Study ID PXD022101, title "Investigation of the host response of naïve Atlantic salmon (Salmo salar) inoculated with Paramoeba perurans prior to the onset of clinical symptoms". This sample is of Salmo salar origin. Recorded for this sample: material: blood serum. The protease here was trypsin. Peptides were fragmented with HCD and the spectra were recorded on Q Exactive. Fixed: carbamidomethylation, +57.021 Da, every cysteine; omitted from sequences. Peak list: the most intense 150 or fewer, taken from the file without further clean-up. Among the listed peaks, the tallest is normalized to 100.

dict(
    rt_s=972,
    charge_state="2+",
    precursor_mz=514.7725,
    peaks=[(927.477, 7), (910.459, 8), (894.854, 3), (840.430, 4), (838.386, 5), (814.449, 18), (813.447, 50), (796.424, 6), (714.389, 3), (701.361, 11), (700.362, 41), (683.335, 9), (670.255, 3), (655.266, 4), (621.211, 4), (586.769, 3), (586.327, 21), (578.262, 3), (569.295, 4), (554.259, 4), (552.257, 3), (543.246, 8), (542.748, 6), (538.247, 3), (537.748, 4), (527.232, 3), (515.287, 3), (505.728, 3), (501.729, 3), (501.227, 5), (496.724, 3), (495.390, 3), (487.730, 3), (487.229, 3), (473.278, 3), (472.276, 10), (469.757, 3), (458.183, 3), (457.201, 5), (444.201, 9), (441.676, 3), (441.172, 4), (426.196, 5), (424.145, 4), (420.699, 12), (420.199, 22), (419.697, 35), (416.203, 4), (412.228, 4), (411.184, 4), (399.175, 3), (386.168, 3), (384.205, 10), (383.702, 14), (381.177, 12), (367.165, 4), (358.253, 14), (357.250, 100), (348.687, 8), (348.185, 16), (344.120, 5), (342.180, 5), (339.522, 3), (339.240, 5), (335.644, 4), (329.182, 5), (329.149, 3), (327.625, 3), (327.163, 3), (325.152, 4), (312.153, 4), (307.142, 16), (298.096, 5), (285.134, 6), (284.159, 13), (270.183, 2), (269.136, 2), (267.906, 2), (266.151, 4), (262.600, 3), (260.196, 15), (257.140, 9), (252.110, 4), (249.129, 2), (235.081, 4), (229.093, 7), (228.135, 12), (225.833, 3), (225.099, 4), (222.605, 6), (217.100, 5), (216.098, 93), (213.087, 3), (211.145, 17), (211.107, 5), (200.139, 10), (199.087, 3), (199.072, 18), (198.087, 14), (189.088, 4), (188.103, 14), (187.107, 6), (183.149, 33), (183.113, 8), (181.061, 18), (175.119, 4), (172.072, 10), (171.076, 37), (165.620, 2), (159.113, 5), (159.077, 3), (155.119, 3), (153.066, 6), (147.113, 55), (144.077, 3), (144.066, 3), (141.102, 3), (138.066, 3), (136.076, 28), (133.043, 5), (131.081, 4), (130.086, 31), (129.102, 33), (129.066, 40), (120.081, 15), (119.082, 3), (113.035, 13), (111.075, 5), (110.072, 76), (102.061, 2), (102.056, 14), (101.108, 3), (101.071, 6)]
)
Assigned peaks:
- y1 +K, 147.113
- y2 +I, 260.196
- y3 +P, 357.250
- y4 +D, 472.276
- y6 +NN, 700.362
- y7 +L, 813.447
- b2 +TN, 216.098
- b3 +L, 329.182
- y1-H2O, 129.102
- y1-NH3, 130.086
- y3-H2O, 339.240
- y5-NH3, 569.295
- y6-NH3, 683.335
- y7-NH3, 796.424
- y8-NH3, 910.459
- b2-H2O, 198.087
- b2-NH3, 199.072
- b3-NH3, 312.153
- b4-NH3, 426.196
- b6-NH3, 655.266
- a2, 188.103
- internal PI-CO, 183.149
- internal NL-CO, 200.139
- internal PI, 211.145
- internal DP, 213.087
- internal NL, 228.135
- internal NN, 229.093
- internal NLN, 342.180
- internal NND, 344.120
- internal NNDP, 441.172
- internal LNND, 457.201
- imm. K, 101.108
- b2 13C, 217.100
- y3 13C, 358.253
- y4 13C, 473.278
- y6 13C, 701.361
- y7 13C, 814.449
Best hit: TNLNNDPIK (prob. 99%)
Molecular formula: C43H73N13O16
Monoisotopic mass: 1027.5298 Da
Mass error: +0.6 ppm
Intensity explained: 48%
Cleavages seen: 6 of 8
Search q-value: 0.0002
From protein: Apolipoprotein B-100 (LOC106571178, A0A1S3M854)
Observed mass: 1027.530 Da
Residues the ladder does not order: T1-N2